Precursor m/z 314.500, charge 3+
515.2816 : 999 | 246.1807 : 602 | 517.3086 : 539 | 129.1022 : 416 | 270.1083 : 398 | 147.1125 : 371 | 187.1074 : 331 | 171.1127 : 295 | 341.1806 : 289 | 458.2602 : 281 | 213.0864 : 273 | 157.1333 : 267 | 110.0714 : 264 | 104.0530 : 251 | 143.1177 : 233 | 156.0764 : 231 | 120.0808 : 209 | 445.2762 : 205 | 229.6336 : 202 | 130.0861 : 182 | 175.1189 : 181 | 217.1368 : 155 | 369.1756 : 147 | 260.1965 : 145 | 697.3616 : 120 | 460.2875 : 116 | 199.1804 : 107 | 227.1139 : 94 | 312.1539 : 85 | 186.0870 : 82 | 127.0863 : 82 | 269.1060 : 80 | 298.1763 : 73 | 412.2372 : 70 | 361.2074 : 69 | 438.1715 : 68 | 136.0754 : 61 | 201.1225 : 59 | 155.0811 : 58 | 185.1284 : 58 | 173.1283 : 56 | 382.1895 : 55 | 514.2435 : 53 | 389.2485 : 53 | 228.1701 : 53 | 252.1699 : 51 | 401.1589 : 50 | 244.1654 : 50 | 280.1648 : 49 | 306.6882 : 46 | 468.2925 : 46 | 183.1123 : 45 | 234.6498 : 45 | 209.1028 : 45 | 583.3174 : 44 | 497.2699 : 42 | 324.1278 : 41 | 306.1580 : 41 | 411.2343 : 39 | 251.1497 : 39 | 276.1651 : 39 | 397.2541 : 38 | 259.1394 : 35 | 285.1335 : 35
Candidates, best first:
* MINDAHIK - almost certain, 99%
Formula: C40H68N12O12S | Monoisotopic mass: 940.4800 Da | Share of listed intensity explained: 21% | Bonds covered: 6 of 7 | Order not fixed by the main ion series: M1-I2
Peak identities: 104.0530 is Imm-M, 110.0714 is Imm-H, 129.1022 is y1-H2O, 130.0861 is y1-NH3, 147.1125 is y1, 217.1368 is a2, 234.6498 is y4(2+), 260.1965 is y2, 397.2541 is y3, 468.2925 is y4, 583.3174 is y5, 697.3616 is y6

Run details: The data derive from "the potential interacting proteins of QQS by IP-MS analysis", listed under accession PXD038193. Biological source: Arabidopsis thaliana. Sample details: material: anthers; time: flower stage 12-15; genotype: QQS overexpression (35S:QQS-Flag); extract: anti-FLAG immunoprecipitation. Cleaved with trypsin. Precursors were fragmented using HCD; instrument: LTQ.